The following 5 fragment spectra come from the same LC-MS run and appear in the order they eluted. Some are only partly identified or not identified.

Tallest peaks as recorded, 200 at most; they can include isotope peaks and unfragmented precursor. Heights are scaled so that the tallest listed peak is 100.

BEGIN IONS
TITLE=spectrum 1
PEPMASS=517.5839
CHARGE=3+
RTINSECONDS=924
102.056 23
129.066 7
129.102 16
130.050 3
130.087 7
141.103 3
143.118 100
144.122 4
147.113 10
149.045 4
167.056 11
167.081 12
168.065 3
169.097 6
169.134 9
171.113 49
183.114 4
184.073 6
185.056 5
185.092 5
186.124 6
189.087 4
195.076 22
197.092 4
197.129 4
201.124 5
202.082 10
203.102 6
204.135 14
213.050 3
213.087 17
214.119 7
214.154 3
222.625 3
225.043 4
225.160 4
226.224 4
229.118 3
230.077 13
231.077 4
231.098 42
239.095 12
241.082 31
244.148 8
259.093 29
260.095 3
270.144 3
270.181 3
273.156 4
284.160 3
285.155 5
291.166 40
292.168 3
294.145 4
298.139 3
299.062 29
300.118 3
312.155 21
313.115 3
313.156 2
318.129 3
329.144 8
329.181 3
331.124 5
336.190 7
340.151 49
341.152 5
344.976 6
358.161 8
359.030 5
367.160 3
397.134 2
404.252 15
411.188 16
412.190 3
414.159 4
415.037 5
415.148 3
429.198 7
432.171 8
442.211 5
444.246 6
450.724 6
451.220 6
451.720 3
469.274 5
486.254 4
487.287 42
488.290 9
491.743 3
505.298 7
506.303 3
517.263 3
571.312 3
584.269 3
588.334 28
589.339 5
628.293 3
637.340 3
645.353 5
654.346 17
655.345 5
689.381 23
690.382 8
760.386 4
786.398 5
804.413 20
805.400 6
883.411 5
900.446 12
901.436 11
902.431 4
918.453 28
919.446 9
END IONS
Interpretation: EEVPVNETM(+15.99)TISGK as its M+1 isotope, probability 0.85; alternatively EEVPVN(+0.98)ETM(+15.99)TISGK, probability 0.10
Matched intensity: 38%
Bonds covered: 7 of 13
Order not shown by the fragments: P4-M9
Fragment ions for the first candidate:
| m/z | ion |
|---|---|
| 340.151 | b3-18 |
| 231.098 | a2 |
| 487.287 | y5-18 |
| 291.166 | y3 |
| 241.082 | b2-18 |
| 259.093 | b2 |
| 588.334 | y6-64 |
| 689.381 | y7-64 |
| 102.056 | a1 |
| 129.102 | y1-18 |
| 404.252 | y4 |
| 204.135 | y2 |
| 147.113 | y1 |
| 488.290 | y5-18 isotope |
| 690.382 | y7-64 isotope |
| 244.148 | y5-18(2+) |
| 358.161 | b3 |
| 505.298 | y5 |
| 130.087 | y1-17 |
| 186.124 | y2-18 |
| 341.152 | b3-18 isotope |
| 589.339 | y6-64 isotope |
| 273.156 | y3-18 |
| 260.095 | b2 isotope |
| 292.168 | y3 isotope |
| 506.303 | y5 isotope |

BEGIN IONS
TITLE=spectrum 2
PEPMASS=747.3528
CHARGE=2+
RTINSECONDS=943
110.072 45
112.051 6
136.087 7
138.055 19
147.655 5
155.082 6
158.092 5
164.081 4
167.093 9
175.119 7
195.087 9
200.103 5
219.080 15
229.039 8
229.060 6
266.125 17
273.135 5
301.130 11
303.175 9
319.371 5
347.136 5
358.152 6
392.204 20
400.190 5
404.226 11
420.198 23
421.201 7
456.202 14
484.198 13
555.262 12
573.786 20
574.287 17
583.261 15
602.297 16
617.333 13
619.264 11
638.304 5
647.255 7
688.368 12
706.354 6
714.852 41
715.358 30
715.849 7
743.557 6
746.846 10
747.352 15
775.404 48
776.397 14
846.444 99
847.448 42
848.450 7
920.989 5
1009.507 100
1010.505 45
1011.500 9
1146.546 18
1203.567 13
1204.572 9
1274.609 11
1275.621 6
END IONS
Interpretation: AM(+15.99)AGHYASANVTAGR as its M+1 isotope, probability 0.99
Matched intensity: 85%
Bonds covered: 11 of 14
Order not shown by the fragments: A1-M2, N10-V11, A13-G14
Fragment ions:
| m/z | ion |
|---|---|
| 1009.507 | y10 |
| 846.444 | y9 |
| 775.404 | y8 |
| 110.072 | Imm-H |
| 1010.505 | y10 isotope |
| 847.448 | y9 isotope |
| 714.852 | p-64(2+) |
| 715.358 | p-64(2+) isotope |
| 420.198 | b5-64 |
| 573.786 | y11(2+) |
| 1146.546 | y11 |
| 574.287 | y11(2+) isotope |
| 266.125 | int AGH |
| 602.297 | y12(2+) |
| 747.352 | p(2+) isotope |
| 583.261 | b6-64 |
| 219.080 | b2 |
| 456.202 | a5 |
| 617.333 | y6 |
| 1203.567 | y12 |
| 484.198 | b5 |
| 688.368 | y7 |
| 404.226 | y4 |
| 301.130 | int HY |
| 619.264 | a6 |
| 1274.609 | y13 |
| 746.846 | p(2+) |
| 167.093 | int GH-28 |
| 1011.500 | y10 2nd isotope |
| 1204.572 | y12 isotope |
| 195.087 | int GH |
| 303.175 | y3 |
| 421.201 | b5-64 isotope |
| 175.119 | y1 |
| 647.255 | b6 |
| 848.450 | y9 2nd isotope |
| 1275.621 | y13 isotope |
| 358.152 | int GHY |
| 155.082 | b2-64 |
| 347.136 | b4 |
| 273.135 | int HY-28 |
| 158.092 | y1-17 |

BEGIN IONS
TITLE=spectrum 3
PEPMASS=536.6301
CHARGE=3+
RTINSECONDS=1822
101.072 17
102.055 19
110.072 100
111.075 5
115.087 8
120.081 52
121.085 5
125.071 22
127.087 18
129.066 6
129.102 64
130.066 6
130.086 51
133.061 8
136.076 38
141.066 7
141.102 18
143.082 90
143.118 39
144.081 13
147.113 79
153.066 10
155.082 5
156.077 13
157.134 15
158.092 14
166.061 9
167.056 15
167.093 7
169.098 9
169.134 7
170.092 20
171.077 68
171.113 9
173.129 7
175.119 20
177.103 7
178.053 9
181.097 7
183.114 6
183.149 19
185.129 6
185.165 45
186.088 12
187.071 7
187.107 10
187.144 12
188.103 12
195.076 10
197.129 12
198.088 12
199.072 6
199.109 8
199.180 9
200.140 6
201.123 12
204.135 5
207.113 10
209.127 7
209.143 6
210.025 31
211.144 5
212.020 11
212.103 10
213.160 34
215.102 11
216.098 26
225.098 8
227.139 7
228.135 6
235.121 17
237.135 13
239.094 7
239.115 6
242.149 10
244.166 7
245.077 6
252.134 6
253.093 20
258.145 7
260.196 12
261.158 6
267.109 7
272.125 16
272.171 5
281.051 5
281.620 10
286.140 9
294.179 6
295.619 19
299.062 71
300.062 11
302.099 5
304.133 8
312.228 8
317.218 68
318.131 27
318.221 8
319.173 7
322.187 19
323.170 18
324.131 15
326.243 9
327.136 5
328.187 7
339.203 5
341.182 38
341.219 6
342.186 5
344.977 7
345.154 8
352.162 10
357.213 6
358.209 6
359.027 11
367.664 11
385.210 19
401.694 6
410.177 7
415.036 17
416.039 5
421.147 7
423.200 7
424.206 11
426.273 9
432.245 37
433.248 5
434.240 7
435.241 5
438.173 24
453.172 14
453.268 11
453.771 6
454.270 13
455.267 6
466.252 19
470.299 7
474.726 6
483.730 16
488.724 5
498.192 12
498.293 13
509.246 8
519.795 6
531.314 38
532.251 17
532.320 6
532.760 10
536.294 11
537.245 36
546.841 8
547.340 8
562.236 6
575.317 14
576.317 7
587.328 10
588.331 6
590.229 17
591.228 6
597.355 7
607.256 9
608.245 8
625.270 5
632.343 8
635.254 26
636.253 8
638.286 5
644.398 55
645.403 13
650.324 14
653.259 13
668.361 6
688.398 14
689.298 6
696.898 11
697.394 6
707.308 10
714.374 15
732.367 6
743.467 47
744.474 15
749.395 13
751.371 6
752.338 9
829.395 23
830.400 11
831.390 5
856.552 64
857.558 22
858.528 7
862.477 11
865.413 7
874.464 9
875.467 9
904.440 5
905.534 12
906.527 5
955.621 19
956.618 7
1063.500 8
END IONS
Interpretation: (+57.02)-GTNADHVLVLVDGIK, probability 0.70; alternatively something else, probability 0.30
Fragment ions:
| m/z | ion |
|---|---|
| 110.072 | Imm-H |
| 147.113 | y1 |
| 317.218 | y3 |
| 129.102 | y1-18 |
| 856.552 | y8 |
| 644.398 | y6 |
| 130.086 | y1-17 |
| 743.467 | y7 |
| 531.314 | y5 |
| 432.245 | y4 |
| 318.131 | b6-18(2+) |
| 635.254 | b6-18 |
| 216.098 | b2 |
| 438.173 | int NADH |
| 857.558 | y8 isotope |
| 955.621 | y9 |
| 385.210 | int LVDG |
| 272.125 | int VDG |
| 744.474 | y7 isotope |
| 324.131 | int ADH |
| 645.403 | y6 isotope |
| 653.259 | b6 |
| 188.103 | a2 |
| 498.192 | b5-18 |
| 260.196 | y2 |
| 198.088 | b2-18 |
| 696.898 | y13(2+) |
| 367.664 | b7-18(2+) |
| 424.206 | b8-18(2+) |
| 352.162 | int DHV |
| 752.338 | b7 |
| 286.140 | int DGI |
| 326.243 | int LVL |
| 318.221 | y3 isotope |
| 546.841 | y10(2+) |
| 312.228 | int VLV |
| 636.253 | b6-18 isotope |
| 547.340 | y10(2+) isotope |
| 956.618 | y9 isotope |
| 865.413 | b8 |
| 423.200 | int ADHV |
| 328.187 | int LVD |
| 532.320 | y5 isotope |
| 697.394 | y13(2+) isotope |
| 111.075 | Imm-H isotope |
| 433.248 | y4 isotope |
| 625.270 | a6 |
| 327.136 | b6(2+) |

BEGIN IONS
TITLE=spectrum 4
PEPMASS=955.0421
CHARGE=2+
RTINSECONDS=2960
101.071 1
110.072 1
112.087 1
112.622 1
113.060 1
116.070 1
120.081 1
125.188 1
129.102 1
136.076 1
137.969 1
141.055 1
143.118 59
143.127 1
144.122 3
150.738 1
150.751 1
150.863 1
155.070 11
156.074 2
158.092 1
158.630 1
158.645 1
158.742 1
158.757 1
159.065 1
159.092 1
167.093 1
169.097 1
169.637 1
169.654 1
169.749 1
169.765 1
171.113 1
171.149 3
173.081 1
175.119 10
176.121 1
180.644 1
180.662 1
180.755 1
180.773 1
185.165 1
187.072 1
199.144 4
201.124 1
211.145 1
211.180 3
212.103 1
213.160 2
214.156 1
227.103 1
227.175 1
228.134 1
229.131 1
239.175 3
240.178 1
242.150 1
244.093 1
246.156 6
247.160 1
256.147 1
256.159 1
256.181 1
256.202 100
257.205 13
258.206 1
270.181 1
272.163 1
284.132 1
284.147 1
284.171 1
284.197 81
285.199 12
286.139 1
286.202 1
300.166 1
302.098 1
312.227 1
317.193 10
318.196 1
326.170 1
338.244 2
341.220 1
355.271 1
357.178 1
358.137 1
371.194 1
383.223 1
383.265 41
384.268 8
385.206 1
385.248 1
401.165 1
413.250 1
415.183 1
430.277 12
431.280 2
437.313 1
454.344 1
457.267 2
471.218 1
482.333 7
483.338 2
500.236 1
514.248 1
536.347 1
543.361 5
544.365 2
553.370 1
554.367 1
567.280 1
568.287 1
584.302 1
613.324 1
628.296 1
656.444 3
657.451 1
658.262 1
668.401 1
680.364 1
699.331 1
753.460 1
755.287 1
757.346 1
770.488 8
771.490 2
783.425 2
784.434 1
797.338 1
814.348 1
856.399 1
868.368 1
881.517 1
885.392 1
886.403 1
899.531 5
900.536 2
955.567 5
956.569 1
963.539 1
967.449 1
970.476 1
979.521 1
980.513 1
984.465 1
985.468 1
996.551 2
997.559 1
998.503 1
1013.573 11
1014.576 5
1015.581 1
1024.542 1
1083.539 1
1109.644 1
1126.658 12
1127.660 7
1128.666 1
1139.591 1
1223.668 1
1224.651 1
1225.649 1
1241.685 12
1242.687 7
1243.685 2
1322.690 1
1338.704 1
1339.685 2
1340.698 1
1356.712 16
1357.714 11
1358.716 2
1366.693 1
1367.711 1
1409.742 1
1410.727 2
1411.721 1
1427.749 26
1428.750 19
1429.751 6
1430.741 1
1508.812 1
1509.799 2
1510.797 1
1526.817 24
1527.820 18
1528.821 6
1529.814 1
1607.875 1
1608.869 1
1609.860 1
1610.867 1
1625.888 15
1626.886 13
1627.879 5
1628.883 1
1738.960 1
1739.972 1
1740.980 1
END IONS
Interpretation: (+57.02)-LLVVADDLNENLILAAR, probability 0.85; alternatively something else, probability 0.15
Matched intensity: 89%
Bonds covered: 16 of 16
Order not shown by the fragments: none
Fragment ions:
| m/z | ion |
|---|---|
| 256.202 | a2 |
| 284.197 | b2 |
| 143.118 | a1 |
| 383.265 | b3 |
| 1427.749 | y13 |
| 1526.817 | y14 |
| 1428.750 | y13 isotope |
| 1527.820 | y14 isotope |
| 1356.712 | y12 |
| 1625.888 | y15 |
| 1626.886 | y15 isotope |
| 257.205 | a2 isotope |
| 430.277 | y4 |
| 1241.685 | y11 |
| 1126.658 | y10 |
| 285.199 | b2 isotope |
| 1013.573 | y9 |
| 1357.714 | y12 isotope |
| 317.193 | y3 |
| 175.119 | y1 |
| 384.268 | b3 isotope |
| 770.488 | y7 |
| 482.333 | b4 |
| 1242.687 | y11 isotope |
| 1127.660 | y10 isotope |
| 246.156 | y2 |
| 1528.821 | y14 2nd isotope |
| 1429.751 | y13 2nd isotope |
| 543.361 | y5 |
| 1014.576 | y9 isotope |
| 899.531 | y8 |
| 1627.879 | y15 2nd isotope |
| 199.144 | int VV |
| 171.149 | int VV-28 |
| 144.122 | a1 isotope |
| 656.444 | y6 |
| 1358.716 | y12 2nd isotope |
| 771.490 | y7 isotope |
| 1410.727 | y13-17 |
| 783.425 | b7 |
| 213.160 | int LV |
| 431.280 | y4 isotope |
| 900.536 | y8 isotope |
| 483.338 | b4 isotope |
| 1339.685 | y12-17 |
| 1509.799 | y14-17 |
| 544.365 | y5 isotope |
| 1243.685 | y11 2nd isotope |
| 996.551 | y9-17 |
| 302.098 | int ADD |
| 553.370 | b5 |
| 1128.666 | y10 2nd isotope |
| 1409.742 | y13-18 |
| 1608.869 | y15-17 |
| 1015.581 | y9 2nd isotope |
| 185.165 | int LV-28 |
| 1411.721 | y13-17 isotope |
| 1738.960 | y16 |
| 471.218 | int LNEN |
| 401.165 | int VADD |
| 355.271 | a3 |
| 1510.797 | y14-17 isotope |
| 1739.972 | y16 isotope |
| 318.196 | y3 isotope |
| 158.092 | y1-17 |
| 1224.651 | y11-17 |
| 244.093 | int NE |
| 171.113 | b1 |
| 881.517 | y8-18 |
| 1508.812 | y14-18 |
| 258.206 | a2 2nd isotope |
| 270.181 | int VVA |
| 1340.698 | y12-17 isotope |
| 657.451 | y6 isotope |
| 784.434 | b7 isotope |
| 1529.814 | y14 3rd isotope |
| 753.460 | y7-17 |
| 312.227 | int LVV |
| 300.166 | y3-17 |
| 668.401 | b6 |
| 413.250 | y4-17 |
| 1139.591 | b10 |
| 228.134 | int LN |
| 286.139 | int VAD |
| 415.183 | int ADDL |
| 286.202 | b2 2nd isotope |
| 1338.704 | y12-18 |
| 997.559 | y9-17 isotope |
| 1225.649 | y11-17 isotope |
| 227.175 | int LI |
| 357.178 | int LNE |
| 341.220 | int NLI |
| 247.160 | y2 isotope |
| 358.137 | int NEN |
| 1628.883 | y15 3rd isotope |
| 1609.860 | y15-17 isotope |
| 1607.875 | y15-18 |
| 229.131 | y2-17 |
| 1223.668 | y11-18 |
| 176.121 | y1 isotope |
| 112.087 | Imm-R-17 |
| 187.072 | int AD |
| 385.206 | int VVAD |
| 1610.867 | y15-17 2nd isotope |
| 1740.980 | y16 2nd isotope |

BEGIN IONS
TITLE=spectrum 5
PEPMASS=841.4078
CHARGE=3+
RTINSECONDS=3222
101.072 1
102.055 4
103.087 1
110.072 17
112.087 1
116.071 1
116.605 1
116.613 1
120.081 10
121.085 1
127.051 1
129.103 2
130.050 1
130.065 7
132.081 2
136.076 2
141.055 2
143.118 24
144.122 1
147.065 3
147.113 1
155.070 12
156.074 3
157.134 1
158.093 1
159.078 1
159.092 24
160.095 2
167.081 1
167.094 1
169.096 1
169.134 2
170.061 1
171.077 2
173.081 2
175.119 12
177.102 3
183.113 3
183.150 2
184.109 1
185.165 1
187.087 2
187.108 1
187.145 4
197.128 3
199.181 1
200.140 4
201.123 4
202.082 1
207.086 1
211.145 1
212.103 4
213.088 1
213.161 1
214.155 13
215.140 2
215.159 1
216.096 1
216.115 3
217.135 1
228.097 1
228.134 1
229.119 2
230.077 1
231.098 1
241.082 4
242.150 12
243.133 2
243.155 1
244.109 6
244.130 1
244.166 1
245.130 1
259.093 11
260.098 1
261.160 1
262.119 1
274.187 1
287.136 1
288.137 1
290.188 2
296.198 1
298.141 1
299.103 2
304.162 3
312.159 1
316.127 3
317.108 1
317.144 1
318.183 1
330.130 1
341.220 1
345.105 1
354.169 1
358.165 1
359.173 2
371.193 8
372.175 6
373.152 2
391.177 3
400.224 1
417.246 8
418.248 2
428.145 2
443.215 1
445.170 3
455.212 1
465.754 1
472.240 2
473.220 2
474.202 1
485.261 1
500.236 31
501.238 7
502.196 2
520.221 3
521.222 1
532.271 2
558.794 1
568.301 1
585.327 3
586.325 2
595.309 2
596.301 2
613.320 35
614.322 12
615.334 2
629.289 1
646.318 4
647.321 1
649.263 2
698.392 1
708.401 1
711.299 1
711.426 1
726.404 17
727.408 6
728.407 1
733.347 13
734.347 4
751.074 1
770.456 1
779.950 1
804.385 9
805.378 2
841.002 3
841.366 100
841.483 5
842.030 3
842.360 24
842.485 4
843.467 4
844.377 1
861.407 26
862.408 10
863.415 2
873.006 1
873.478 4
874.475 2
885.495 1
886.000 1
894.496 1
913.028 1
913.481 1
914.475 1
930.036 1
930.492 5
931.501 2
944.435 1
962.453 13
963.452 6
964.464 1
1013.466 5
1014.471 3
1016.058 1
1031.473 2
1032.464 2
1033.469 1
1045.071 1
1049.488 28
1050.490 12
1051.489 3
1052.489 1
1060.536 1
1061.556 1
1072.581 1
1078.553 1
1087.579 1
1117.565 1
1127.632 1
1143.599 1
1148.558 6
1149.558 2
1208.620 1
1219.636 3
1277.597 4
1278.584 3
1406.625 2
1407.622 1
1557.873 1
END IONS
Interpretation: (+57.02)-IAEELIFGWEEVSTGASNDIER, probability 0.75; alternatively something else, probability 0.25
Fragment ions:
| m/z | ion |
|---|---|
| 613.320 | b5 |
| 500.236 | b4 |
| 1049.488 | y10 |
| 861.407 | y8 |
| 143.118 | a1 |
| 159.092 | Imm-W |
| 726.404 | b6 |
| 733.347 | y6 |
| 962.453 | y9 |
| 214.155 | a2 |
| 614.322 | b5 isotope |
| 242.150 | b2 |
| 175.119 | y1 |
| 1050.490 | y10 isotope |
| 259.093 | int EE |
| 862.408 | y8 isotope |
| 120.081 | Imm-F |
| 804.385 | y7 |
| 371.193 | b3 |
| 417.246 | y3 |
| 501.238 | b4 isotope |
| 244.109 | int GW |
| 727.408 | b6 isotope |
| 963.452 | y9 isotope |
| 372.175 | int EEL |
| 1148.558 | y11 |
| 930.492 | b8 |
| 873.478 | b7 |
| 102.055 | Imm-E |
| 734.347 | y6 isotope |
| 646.318 | y5 |
| 201.123 | int EV-28 |
| 1277.597 | y12 |
| 241.082 | int EE-18 |
| 1051.489 | y10 2nd isotope |
| 216.115 | int GW-28 |
| 585.327 | a5 |
| 304.162 | y2 |
| 520.221 | int FGWE |
| 316.127 | int WE |
| 445.170 | int WEE |
| 391.177 | int FGW |
| 1149.558 | y11 isotope |
| 931.501 | b8 isotope |
| 243.133 | int EL |
| 215.140 | int EL-28 |
| 1032.464 | y10-17 |
| 418.248 | y3 isotope |
| 373.152 | int GWE |
| 160.095 | Imm-W isotope |
| 532.271 | y4 |
| 1031.473 | y10-18 |
| 502.196 | int GWEE |
| 863.415 | y8 2nd isotope |
| 472.240 | a4 |
| 229.119 | int EV |
| 595.309 | b5-18 |
| 874.475 | b7 isotope |
| 473.220 | y9-17(2+) |
| 586.325 | a5 isotope |
| 230.077 | int ND |
| 159.078 | int TG |
| 443.215 | int AEEL |
| 330.130 | int AEE |
| 647.321 | y5 isotope |
| 354.169 | int EEL-18 |
| 144.122 | a1 isotope |
| 964.464 | y9 2nd isotope |
| 243.155 | b2 isotope |
| 287.136 | y2-17 |
| 187.108 | int VS |
| 485.261 | int EELI |
| 318.183 | int IFG |
| 944.435 | y9-18 |
| 216.096 | int GAS |
| 121.085 | Imm-F isotope |
| 231.098 | int EE-28 |
| 112.087 | Imm-R-17 |
| 317.108 | int SND |
| 215.159 | a2 isotope |
| 1052.489 | y10 3rd isotope |
| 169.096 | int VS-18 |
| 844.377 | y8-17 |
| 260.098 | int EE isotope |
| 202.082 | int SN |
| 521.222 | int FGWE isotope |
| 728.407 | b6 2nd isotope |
| 261.160 | int IF |
| 629.289 | y5-17 |
| 400.224 | y3-17 |
| 158.093 | y1-17 |
| 1033.469 | y10-17 isotope |
| 317.144 | int STGA |

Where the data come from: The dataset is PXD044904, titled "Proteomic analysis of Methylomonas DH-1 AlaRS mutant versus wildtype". Sample from Methylomonas sp. The study asks why a single-point mutation (L219M) in alanyl-tRNA synthetase raises lactate tolerance in the methanotroph Methylomonas sp. DH-1. Whole-cell proteomes of strains carrying wild-type AlaRS or AlaRS L219M were compared under normal growth and lactate stress. Recorded for this sample: strain: DH-1; material: cells; medium: nitrate mineral salts medium with 20% methane. Protease for the digest: trypsin. Fragment spectra were generated by HCD and measured on Q Exactive Plus.